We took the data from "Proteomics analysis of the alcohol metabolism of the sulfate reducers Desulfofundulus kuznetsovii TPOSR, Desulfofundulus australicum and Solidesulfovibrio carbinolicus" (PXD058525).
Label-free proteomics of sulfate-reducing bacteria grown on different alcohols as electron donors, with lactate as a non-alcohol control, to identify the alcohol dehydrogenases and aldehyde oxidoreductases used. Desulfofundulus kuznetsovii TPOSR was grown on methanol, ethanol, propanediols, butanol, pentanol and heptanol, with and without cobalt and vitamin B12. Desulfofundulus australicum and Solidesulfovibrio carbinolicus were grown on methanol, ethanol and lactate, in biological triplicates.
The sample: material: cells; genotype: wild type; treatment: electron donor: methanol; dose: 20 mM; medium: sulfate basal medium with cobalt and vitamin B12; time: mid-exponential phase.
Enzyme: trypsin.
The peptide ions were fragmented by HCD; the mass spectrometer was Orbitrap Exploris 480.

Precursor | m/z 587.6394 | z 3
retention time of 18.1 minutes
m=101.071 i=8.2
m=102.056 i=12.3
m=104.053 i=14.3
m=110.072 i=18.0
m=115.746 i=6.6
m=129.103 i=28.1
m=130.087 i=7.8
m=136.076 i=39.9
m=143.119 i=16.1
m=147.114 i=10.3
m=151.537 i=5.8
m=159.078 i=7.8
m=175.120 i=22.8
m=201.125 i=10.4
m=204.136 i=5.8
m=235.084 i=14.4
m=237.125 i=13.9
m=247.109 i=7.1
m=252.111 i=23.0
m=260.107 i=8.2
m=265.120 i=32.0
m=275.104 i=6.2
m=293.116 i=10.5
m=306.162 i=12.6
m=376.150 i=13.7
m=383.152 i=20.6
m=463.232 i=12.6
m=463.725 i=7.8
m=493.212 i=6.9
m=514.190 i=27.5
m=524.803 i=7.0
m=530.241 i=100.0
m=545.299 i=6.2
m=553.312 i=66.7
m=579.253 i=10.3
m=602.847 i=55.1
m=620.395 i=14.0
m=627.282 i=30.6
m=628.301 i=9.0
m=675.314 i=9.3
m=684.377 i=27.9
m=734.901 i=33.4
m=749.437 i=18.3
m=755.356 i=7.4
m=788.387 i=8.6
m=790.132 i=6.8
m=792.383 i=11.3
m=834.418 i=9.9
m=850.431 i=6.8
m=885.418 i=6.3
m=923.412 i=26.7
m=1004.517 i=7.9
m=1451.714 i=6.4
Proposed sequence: EYTYVGGNKEGFIKR
Match probability: 0.99
Modified residues: none
Elemental formula: C80H121N21O24
Monoisotopic mass: 1759.8893 Da
Error: +4.0 ppm
Matched intensity: 39%
Protein match: Glycosyltransferase RgtA/B/C/D-like domain-containing protein (C3Y92_00380, A0A4P6HX16)
Residues: 447-461
Measured neutral mass: 1759.896 Da
Matched peaks: 553.312 (y10^2), 602.847 (y11^2), 136.076 (imm(Y)), 734.901 (y13^2), 265.120 (a2), 684.377 (y12^2), 175.120 (y1), 749.437 (y6), 620.395 (y5), 376.150 (b3-18), 102.056 (a1), 293.116 (b2), 524.803 (y9^2), 275.104 (b2-18)